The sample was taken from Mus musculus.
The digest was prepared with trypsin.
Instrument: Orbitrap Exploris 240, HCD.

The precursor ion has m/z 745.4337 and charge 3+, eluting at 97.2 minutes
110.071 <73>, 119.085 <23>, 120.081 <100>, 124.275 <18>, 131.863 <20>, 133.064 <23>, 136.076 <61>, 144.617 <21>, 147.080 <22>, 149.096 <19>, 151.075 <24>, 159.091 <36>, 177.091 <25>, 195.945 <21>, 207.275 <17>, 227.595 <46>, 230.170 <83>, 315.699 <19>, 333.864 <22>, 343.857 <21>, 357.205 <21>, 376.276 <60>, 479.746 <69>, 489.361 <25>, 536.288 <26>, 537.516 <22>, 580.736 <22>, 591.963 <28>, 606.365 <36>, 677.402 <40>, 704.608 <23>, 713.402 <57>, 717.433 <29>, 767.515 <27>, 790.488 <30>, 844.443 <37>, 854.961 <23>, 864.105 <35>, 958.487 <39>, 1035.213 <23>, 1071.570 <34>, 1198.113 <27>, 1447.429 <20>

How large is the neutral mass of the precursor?
Take the m/z, subtract 1.00728, multiply what remains by 3, and you get 2233.279 Da.

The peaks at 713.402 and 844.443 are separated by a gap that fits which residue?
Observed 131.041, residue mass 131.040, matched to methionine (M).

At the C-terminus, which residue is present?
That is lysine (K).

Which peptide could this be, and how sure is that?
{"(+229.16)-SIPDAMNLILFLATEK(+229.16)": "99%"}

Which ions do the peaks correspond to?
y1 (376.276), y3 (606.365), y4 (677.402), y5 (790.488), b5 (713.402), b6 (844.443), b7 (958.487), b8 (1071.570), imm(F) (120.081), whole tag (230.170)

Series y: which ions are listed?
y1, y3, y4 and y5.

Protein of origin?
Leucine-rich PPR motif-containing protein, mitochondrial (Lrpprc, Q6PB66), residues 333 to 348.

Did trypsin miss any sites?
There are none.

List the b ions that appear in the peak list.
b5, b6, b7 and b8.